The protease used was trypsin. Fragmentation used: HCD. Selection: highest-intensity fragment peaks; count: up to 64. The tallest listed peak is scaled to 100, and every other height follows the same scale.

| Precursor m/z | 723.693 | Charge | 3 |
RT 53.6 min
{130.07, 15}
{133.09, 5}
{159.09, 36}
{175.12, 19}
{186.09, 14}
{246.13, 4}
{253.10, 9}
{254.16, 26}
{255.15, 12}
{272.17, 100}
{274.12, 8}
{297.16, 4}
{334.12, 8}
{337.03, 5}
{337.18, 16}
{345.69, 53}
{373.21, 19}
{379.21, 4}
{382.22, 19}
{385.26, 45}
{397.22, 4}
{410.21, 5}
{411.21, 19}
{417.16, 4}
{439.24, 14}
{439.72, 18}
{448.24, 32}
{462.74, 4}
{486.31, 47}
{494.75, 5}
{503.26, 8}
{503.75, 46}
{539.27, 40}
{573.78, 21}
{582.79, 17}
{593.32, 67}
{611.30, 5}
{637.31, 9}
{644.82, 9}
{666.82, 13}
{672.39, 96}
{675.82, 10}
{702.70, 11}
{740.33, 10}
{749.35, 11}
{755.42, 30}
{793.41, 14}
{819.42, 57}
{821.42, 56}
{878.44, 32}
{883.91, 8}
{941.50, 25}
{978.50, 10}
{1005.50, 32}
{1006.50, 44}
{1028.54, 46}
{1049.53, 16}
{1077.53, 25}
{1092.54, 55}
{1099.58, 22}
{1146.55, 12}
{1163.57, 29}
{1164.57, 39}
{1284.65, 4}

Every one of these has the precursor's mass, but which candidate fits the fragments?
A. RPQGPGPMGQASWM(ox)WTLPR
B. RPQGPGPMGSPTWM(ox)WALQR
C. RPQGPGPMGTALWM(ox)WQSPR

RPQGPGPMGQASWM(ox)WTLPR, labeled A. A count of matched b and y ions gives 29 for A, 15 for B and 14 for C.

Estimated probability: 0.99
Annotation: 175.12 [y(1)]; 272.17 [y(2)]; 385.26 [y(3)]; 486.31 [y(4)]; 672.39 [y(5)]; 819.42 [y(6)]; 410.21 [y(6)²⁺]; 1005.50 [y(7)]; 503.26 [y(7)²⁺]; 1092.54 [y(8)]; 1163.57 [y(9)]; 254.16 [b(2)]; 382.22 [b(3)]; 439.24 [b(4)]; 593.32 [b(6)]; 297.16 [b(6)²⁺]; 345.69 [b(7)²⁺]; 821.42 [b(8)]; 411.21 [b(8)²⁺]; 878.44 [b(9)]; 439.72 [b(9)²⁺]; 1006.50 [b(10)]; 503.75 [b(10)²⁺]; 1077.53 [b(11)]; 539.27 [b(11)²⁺]; 1164.57 [b(12)]; 582.79 [b(12)²⁺]; 675.82 [b(13)²⁺]; 749.35 [b(14)²⁺]; 255.15 [y(2)-NH3]; 755.42 [y(6)-CH4SO]; 941.50 [y(7)-CH4SO]; 1028.54 [y(8)-CH4SO]; 1099.58 [y(9)-CH4SO]; 637.31 [y(10)-H2O²⁺]; 1284.65 [y(11)-CH4SO]; 337.18 [b(7)-NH3²⁺]; 494.75 [b(10)-H2O²⁺]; 1146.55 [b(12)-H2O]; 573.78 [b(12)-H2O²⁺]; 666.82 [b(13)-H2O²⁺]; 740.33 [b(14)-H2O²⁺]; 883.91 [b(16)-H2O²⁺]; 978.50 [a(10)]; 1049.53 [a(11)]; 186.09 [int QG]; 246.13 [int SW-CO]; 274.12 [int SW]; 334.12 [int WM(ox)]; 159.09 [Imm-W]